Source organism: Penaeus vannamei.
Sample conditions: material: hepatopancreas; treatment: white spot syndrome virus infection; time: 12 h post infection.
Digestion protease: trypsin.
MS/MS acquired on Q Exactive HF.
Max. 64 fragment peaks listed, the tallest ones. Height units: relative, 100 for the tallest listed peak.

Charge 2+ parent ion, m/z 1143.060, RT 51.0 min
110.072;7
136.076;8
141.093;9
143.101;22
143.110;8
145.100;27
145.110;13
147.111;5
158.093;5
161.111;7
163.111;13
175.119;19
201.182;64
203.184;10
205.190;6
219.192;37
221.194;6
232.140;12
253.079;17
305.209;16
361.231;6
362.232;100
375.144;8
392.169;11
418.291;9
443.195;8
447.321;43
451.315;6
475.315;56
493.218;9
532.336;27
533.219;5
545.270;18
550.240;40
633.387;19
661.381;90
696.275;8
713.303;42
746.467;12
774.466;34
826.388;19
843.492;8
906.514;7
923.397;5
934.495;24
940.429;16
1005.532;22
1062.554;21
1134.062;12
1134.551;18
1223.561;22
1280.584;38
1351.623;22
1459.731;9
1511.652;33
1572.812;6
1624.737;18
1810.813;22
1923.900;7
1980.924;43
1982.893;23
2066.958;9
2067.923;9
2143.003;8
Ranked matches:
1) [iTRAQ8plex]-GLGEIC[Carbamidomethyl]AGPWNIYGTC[Carbamidomethyl]GR (high)
Formula: C92[13C]7H153N28[15N]O29S2; Matched intensity: 66%; Bond coverage: 16 of 17; Observed mass: 2284.105 Da
Fragment annotation: 175.119: y1, 232.140: y2, 392.169: y3, 493.218: y4, 550.240: y5, 713.303: y6, 826.388: y7, 940.429: y8, 1223.561: y10, 1280.584: y11, 1351.623: y12, 1511.652: y13, 1624.737: y14, 1810.813: y16, 362.232: b1, 475.315: b2, 532.336: b3, 661.381: b4, 774.466: b5, 934.495: b6, 1005.532: b7, 1062.554: b8, 1459.731: b11, 1572.812: b12, 158.093: y1-NH3, 375.144: y3-NH3, 696.275: y6-NH3, 923.397: y8-NH3, 447.321: a2, 633.387: a4, 746.467: a5, 1134.062: parent-H2O²⁺, 1134.551: parent-NH3²⁺, 136.076: immonium Y